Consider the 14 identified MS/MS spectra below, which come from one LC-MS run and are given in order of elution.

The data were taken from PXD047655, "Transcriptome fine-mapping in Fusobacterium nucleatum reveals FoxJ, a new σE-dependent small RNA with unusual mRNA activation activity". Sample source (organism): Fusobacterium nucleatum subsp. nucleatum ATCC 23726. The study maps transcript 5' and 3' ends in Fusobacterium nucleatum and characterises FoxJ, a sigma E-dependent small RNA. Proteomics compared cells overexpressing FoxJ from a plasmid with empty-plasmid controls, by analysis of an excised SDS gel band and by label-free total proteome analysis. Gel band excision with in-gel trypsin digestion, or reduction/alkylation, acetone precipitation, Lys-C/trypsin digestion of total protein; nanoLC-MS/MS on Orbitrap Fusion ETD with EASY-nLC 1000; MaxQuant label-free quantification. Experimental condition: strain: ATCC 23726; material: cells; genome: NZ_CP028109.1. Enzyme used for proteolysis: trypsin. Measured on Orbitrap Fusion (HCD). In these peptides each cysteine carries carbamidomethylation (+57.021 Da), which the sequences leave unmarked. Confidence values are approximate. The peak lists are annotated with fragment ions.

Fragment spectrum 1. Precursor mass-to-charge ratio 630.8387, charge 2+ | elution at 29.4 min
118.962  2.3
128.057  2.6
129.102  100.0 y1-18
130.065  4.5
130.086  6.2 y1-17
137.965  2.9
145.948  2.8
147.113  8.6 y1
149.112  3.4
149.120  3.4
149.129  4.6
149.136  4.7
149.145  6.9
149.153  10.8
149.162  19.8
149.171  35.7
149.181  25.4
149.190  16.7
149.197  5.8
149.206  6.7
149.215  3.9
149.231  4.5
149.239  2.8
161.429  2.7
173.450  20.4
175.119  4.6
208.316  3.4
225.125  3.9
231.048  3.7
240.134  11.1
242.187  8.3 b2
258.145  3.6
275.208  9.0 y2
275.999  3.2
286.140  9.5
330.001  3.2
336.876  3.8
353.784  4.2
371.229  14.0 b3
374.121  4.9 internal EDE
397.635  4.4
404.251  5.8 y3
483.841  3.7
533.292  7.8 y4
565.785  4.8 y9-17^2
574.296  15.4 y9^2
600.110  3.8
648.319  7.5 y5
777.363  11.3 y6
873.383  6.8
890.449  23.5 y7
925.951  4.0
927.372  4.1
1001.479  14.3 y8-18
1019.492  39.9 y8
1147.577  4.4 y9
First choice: IKEIEDEEKK
How sure: 99%
Not ruled out: none found
Mods: none
Bonds covered: 9 of 9
From protein: Peptidase C26 (HMPREF0397_0372, D5RAY7)

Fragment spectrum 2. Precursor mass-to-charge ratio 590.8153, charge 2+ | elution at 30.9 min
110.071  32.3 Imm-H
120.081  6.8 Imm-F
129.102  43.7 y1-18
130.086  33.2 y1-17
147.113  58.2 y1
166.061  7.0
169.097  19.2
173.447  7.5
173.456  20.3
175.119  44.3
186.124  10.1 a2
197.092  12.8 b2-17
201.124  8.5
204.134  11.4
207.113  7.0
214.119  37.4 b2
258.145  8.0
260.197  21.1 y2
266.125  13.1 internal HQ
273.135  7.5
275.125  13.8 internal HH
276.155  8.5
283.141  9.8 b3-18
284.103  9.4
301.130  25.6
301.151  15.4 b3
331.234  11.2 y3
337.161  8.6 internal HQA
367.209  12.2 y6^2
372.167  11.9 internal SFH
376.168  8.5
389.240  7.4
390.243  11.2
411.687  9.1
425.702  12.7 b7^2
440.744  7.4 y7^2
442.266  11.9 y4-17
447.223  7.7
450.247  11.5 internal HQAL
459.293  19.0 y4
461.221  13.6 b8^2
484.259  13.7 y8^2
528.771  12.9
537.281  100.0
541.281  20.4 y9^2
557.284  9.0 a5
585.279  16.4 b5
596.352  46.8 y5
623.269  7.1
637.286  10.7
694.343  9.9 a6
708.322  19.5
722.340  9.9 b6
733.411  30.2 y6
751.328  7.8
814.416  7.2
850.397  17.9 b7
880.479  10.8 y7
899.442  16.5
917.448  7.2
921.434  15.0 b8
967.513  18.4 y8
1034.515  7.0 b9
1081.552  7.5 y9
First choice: VNSFHHQALK
How sure: 99%
Not ruled out: none found
Mods: none
Bonds covered: 9 of 9
From protein: Peptidase C26 (HMPREF0397_0372, D5RAY7)

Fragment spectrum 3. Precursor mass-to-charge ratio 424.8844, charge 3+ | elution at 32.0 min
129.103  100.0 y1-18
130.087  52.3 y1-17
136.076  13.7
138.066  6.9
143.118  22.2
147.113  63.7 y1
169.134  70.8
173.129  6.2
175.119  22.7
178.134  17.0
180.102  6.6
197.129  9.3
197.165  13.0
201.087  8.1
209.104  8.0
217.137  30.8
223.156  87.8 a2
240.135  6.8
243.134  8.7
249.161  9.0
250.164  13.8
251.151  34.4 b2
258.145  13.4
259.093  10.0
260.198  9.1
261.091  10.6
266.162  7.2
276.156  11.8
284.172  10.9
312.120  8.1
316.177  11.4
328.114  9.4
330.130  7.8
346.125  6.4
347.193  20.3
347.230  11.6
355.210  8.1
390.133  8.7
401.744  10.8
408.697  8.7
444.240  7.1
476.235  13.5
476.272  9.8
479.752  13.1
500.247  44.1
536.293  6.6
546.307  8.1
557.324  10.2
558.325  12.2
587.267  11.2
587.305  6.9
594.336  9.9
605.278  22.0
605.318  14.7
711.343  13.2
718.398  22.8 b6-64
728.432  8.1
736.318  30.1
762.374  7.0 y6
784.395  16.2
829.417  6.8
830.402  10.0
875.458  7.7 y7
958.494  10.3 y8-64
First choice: HIM(+15.99)LDRENTK
How sure: 90%
Not ruled out: none found
Mods: oxidation on M3
Bonds covered: 4 of 9
From protein: Cytidylyltransferase (spsF, D5RFG0)

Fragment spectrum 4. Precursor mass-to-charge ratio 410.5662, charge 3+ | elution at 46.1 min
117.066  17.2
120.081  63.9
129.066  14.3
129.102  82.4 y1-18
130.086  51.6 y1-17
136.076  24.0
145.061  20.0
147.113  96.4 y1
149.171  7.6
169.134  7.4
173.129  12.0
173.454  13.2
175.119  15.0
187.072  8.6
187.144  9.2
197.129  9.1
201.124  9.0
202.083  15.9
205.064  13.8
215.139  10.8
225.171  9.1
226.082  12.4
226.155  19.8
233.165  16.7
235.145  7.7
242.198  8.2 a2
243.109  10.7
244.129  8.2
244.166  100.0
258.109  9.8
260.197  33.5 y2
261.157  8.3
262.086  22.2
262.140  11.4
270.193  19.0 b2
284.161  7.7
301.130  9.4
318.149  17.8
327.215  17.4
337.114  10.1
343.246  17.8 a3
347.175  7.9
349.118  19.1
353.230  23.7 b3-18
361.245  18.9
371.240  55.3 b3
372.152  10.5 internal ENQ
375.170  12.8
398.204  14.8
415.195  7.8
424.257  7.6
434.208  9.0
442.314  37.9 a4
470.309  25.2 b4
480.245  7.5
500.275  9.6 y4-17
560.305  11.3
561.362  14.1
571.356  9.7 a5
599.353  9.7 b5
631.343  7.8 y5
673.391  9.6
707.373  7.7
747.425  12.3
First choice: RLTVENQELK
How sure: 99%
Not ruled out: none found
Mods: none
Bonds covered: 6 of 9
From protein: Hep/Hag repeat protein (HMPREF0397_0351, D5RAW6)
Likely also present: AGESITIK [z=2] - b2 129.066, b3 258.109, y3 361.245, y5 561.362, y7 747.425

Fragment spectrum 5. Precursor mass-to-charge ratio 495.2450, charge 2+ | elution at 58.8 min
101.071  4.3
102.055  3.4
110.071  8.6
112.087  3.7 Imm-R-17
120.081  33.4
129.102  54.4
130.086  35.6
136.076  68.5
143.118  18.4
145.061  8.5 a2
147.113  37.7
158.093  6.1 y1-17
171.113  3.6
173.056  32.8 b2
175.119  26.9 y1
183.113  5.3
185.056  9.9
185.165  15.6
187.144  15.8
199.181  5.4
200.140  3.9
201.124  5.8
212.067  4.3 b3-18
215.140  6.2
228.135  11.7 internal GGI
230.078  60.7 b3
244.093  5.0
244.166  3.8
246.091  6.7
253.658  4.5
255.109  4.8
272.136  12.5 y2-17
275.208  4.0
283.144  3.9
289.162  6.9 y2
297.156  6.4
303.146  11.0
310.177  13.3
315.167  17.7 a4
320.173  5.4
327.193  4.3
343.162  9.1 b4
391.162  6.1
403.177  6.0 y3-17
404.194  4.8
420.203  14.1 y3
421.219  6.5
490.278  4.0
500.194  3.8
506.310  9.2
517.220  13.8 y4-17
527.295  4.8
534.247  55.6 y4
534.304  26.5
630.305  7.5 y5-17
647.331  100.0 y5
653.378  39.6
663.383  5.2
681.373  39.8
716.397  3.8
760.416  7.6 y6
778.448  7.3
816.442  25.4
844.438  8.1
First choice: DGGIINMNR
How sure: 99%
Not ruled out: none found
Mods: none
Bonds covered: 7 of 8
From protein: Outer membrane autotransporter barrel domain protein (HMPREF0397_1639, D5REK4)
Likely also present: YRTLFYK [z=2] - y1 147.113, y2 310.177, b2 320.173, b3 421.219, b4 534.304, b5 681.373, b6 844.438

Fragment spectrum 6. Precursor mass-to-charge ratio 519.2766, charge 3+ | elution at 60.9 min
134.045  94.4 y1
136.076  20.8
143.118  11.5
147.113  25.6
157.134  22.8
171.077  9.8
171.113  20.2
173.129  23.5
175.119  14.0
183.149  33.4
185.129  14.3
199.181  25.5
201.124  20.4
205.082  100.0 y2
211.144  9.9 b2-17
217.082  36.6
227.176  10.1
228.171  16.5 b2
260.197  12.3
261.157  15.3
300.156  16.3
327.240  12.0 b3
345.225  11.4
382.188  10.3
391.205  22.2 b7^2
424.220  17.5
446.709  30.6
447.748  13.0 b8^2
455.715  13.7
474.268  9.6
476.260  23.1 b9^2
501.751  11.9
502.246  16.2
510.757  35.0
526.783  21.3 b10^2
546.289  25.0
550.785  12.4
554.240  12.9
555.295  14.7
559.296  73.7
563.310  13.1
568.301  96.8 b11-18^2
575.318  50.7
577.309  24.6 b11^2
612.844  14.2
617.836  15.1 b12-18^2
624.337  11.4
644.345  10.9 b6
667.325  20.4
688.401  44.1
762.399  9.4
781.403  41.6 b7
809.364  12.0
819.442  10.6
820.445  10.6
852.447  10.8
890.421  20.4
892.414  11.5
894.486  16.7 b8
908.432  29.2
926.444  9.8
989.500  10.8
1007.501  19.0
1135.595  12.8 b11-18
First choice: KVVMGEHIGTTVVAD
How sure: 99%
Not ruled out: none found
Mods: none
Bonds covered: 10 of 14
From protein: Uridylate kinase (pyrH, Q8R6G5)
Likely also present: LADITVYNK [z=2] - y1 147.113, b2 185.129, y2 261.157, b3 300.156, y3 424.220, y5 624.337, y7 852.447

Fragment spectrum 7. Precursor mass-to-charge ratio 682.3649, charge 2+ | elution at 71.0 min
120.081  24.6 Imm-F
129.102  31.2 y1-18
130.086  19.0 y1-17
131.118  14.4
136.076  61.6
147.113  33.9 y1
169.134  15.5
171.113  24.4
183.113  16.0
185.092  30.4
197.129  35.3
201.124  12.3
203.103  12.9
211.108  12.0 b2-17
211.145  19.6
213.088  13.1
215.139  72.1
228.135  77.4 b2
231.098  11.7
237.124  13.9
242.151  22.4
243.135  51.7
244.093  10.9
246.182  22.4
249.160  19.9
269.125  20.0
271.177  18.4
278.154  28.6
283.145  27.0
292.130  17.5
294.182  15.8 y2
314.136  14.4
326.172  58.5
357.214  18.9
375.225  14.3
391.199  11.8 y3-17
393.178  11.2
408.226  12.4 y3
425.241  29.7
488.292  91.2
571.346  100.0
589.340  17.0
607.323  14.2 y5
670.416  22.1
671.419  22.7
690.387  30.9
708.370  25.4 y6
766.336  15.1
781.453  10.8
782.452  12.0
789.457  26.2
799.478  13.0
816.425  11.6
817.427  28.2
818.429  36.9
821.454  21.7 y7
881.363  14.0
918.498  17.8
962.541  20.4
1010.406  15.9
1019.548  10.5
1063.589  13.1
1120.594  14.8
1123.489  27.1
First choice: LNESVITAQNFK
How sure: 98%
Not ruled out: none found
Mods: none
Bonds covered: 7 of 11
From protein: TonB-dependent receptor (HMPREF0397_1561, D5REC6)
Likely also present: LETTEVTTPLMK [z=2] - b2 243.135, y2 278.154, y4 488.292, y5 589.340, y6 690.387, y7 789.457, y8 918.498, y9 1019.548, y10 1120.594

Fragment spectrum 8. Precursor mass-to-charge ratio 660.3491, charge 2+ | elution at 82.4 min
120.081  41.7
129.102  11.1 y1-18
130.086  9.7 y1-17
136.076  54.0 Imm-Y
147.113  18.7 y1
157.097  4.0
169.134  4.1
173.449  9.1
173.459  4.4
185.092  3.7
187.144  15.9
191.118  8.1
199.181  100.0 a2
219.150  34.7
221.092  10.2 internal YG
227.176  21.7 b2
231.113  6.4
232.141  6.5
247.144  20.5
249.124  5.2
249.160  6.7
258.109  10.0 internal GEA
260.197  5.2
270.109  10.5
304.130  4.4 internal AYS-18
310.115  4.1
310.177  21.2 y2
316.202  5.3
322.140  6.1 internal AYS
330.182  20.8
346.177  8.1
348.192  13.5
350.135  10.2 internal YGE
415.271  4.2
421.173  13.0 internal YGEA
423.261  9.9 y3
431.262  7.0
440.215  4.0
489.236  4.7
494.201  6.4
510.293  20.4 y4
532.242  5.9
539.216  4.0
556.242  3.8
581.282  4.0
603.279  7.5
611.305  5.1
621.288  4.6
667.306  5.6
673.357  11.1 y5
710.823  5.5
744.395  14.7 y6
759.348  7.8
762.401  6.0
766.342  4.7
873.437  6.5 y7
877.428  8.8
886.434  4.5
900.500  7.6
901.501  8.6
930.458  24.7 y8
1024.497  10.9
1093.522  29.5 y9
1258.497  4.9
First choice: LIYGEAYSLYK
How sure: 99%
Not ruled out: none found
Mods: none
Bonds covered: 9 of 10
From protein: Tetratricopeptide repeat protein (HMPREF0397_1026, D5RCU1)

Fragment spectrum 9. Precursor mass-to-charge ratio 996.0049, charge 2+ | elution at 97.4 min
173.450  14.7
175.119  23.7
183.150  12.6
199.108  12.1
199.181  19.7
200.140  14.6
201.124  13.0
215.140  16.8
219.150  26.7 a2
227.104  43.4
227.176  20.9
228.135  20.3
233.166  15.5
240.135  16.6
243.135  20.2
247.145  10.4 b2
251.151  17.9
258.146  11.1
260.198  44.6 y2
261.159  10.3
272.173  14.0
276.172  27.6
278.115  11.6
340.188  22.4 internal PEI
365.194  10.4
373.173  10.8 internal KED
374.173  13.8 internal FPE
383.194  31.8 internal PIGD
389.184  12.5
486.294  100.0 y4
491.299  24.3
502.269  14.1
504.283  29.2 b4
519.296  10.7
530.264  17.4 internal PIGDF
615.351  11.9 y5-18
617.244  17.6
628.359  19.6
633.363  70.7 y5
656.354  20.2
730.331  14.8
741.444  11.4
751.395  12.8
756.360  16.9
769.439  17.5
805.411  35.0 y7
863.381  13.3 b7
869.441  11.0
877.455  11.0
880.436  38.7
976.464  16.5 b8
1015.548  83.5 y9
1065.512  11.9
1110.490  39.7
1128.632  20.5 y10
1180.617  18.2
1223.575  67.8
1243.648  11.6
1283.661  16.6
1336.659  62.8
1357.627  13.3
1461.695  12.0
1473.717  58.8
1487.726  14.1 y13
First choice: VFKEDEDLPIGDFPEIK
How sure: 99%
Not ruled out: none found
Mods: none
Bonds covered: 8 of 16
From protein: DNA topoisomerase 1 (topA, D5RCN1)

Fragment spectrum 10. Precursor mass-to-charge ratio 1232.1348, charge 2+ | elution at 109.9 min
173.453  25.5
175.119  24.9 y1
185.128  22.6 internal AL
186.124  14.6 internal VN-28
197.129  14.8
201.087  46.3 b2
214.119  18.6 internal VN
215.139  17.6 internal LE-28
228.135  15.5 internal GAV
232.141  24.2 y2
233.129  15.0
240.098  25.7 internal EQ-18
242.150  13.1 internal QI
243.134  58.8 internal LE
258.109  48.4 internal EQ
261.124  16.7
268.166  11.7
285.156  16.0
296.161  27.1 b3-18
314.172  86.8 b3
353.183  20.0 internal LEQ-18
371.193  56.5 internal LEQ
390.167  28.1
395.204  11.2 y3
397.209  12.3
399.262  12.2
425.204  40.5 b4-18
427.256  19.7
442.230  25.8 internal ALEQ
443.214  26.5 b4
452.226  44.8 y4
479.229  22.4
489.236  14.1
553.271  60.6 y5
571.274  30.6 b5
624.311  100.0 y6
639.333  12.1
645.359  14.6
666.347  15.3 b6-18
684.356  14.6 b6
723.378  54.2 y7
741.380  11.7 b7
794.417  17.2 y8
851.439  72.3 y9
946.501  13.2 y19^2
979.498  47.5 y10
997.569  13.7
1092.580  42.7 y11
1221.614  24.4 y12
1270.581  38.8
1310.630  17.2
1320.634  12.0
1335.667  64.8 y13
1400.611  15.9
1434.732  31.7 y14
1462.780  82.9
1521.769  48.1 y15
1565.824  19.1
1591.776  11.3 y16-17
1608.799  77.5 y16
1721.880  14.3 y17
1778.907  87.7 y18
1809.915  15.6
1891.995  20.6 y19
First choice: EALEQIGLSSVNELQGAVATGYGR isolated at M+1
How sure: 90%
Not ruled out: none found
Mods: none
Bonds covered: 22 of 23

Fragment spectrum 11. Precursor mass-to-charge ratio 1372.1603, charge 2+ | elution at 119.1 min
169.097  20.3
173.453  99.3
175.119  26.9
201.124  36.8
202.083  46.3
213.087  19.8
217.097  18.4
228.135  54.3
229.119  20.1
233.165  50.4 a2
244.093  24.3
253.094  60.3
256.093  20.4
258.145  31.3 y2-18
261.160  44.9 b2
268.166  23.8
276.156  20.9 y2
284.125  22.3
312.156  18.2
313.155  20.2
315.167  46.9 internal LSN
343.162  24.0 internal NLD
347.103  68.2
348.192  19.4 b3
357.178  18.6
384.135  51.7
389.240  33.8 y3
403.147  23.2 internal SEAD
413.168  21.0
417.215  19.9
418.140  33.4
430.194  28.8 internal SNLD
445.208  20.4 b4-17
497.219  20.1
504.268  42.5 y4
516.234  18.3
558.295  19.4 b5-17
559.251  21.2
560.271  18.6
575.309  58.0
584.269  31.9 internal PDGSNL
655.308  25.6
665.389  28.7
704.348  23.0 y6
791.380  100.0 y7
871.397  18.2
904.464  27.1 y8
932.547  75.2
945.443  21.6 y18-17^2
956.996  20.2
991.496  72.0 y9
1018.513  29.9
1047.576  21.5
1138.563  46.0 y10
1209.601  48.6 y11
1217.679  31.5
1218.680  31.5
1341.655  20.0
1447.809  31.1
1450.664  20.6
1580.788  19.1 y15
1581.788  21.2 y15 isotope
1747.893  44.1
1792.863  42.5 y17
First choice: FLSNLDFNPDGSNLAFSISEADLEK
How sure: 99%
Not ruled out: none found
Mods: none
Bonds covered: 13 of 24
From protein: Peptidase, S9A/B/C family, catalytic domain protein (dap2, D5RCG9)

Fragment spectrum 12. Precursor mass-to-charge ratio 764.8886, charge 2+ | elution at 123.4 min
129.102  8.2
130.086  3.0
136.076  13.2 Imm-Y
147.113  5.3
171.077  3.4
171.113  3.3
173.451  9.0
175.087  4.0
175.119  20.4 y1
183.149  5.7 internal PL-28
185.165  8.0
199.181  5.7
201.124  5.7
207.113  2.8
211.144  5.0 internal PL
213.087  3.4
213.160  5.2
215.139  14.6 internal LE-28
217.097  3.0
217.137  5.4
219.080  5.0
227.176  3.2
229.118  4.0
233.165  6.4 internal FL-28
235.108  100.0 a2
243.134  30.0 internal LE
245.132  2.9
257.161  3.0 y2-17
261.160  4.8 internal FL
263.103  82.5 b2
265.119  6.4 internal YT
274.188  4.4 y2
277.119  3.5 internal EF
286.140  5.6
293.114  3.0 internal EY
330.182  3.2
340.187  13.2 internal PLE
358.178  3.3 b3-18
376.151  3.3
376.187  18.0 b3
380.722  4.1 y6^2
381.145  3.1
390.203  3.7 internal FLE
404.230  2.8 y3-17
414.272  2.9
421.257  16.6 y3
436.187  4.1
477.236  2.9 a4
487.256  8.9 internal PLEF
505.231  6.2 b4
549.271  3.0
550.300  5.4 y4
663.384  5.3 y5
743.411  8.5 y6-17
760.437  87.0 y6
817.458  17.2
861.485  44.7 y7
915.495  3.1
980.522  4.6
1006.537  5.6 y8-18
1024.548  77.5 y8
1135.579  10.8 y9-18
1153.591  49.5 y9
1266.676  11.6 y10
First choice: DFLEYTPLEFVR
How sure: 99%
Not ruled out: none found
Mods: none
Bonds covered: 10 of 11
From protein: Riboflavin biosynthesis protein (ribF, D5RBN4)

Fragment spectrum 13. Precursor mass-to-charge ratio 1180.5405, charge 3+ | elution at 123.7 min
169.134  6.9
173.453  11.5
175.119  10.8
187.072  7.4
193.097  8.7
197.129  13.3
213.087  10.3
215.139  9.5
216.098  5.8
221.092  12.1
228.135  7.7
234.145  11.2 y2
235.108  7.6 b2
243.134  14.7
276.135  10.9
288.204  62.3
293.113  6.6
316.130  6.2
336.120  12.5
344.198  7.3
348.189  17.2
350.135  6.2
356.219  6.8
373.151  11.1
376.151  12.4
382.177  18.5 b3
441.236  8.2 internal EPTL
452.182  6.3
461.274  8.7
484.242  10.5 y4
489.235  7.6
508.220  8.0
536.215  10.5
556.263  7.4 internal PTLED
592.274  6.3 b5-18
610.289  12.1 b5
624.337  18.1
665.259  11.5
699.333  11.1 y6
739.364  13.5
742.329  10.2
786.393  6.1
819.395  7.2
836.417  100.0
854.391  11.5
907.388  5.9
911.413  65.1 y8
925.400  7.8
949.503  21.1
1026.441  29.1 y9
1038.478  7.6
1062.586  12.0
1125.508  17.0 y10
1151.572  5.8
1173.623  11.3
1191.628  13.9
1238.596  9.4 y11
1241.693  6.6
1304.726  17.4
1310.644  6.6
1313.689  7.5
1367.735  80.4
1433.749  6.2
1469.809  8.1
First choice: SFFVEITGNSMEPTLEDGEFALVDPDNTSYSK
How sure: 90%
Not ruled out: none found
Mods: none
Bonds covered: 10 of 31
From protein: Peptidase S24-like protein (HMPREF0397_0467, D5RB82)

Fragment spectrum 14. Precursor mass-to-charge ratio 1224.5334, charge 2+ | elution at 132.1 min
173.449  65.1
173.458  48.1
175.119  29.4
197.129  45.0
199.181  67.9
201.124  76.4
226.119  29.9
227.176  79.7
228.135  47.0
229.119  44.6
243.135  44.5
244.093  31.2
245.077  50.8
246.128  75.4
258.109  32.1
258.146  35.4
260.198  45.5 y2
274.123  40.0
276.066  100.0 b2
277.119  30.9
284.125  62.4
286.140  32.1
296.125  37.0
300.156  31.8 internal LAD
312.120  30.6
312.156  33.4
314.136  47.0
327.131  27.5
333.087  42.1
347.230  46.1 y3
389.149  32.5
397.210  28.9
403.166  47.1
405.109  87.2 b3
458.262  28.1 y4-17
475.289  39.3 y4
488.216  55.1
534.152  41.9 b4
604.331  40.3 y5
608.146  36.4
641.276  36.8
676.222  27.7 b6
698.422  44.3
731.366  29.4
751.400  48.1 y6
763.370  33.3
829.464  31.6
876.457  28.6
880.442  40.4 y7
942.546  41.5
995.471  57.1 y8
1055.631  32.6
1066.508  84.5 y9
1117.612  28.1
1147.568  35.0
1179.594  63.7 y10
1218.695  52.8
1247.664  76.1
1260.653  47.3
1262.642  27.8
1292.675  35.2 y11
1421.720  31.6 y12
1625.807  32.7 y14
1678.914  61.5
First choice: CDEEAAM(+15.99)GFELLADEFEQSIK
How sure: 99%
Not ruled out: none found
Mods: oxidation on M7
Bonds covered: 16 of 20
From protein: R-phenyllactate dehydratase, medium subunit (fldB, D5RC20)